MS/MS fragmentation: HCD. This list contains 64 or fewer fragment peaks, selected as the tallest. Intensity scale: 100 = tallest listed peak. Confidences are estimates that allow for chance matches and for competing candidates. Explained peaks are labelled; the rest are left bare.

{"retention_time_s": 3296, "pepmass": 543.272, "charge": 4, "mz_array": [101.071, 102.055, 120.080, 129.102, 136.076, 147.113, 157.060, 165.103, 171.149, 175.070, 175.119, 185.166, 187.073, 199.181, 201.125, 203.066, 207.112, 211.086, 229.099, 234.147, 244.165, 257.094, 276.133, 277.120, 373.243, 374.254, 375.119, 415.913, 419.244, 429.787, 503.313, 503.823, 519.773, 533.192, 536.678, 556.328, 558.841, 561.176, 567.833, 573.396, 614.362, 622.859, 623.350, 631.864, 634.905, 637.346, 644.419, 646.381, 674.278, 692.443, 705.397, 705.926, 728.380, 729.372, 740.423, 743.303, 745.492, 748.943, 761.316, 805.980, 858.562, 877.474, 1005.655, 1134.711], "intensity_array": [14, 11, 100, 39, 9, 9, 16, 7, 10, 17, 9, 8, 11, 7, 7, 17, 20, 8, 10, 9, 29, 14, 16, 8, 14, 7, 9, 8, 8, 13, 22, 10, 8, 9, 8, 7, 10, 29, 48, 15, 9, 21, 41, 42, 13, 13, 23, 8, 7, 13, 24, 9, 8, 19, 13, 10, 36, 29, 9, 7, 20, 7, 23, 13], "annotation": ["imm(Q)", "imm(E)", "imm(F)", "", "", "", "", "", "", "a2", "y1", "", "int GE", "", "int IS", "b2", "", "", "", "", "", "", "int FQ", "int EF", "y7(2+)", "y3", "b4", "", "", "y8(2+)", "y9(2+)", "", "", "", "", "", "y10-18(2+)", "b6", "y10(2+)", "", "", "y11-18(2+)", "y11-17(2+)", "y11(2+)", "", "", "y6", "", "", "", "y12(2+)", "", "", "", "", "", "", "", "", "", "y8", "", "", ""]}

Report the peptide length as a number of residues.
Number of residues: 20.

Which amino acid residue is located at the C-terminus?
That is arginine (R).

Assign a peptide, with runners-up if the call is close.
{"SDGDGEISFQEFLTAAKKAR": "high, 99%"}

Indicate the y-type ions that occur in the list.
y1, y3, y6, y7, y8, y9, y10, y11 and y12.

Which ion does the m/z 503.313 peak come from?
m/z 503.313 corresponds to y9(2+), i.e. the last 9 residues (FLTAAKKAR), charge 2+.

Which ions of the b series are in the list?
b2, b4 and b6.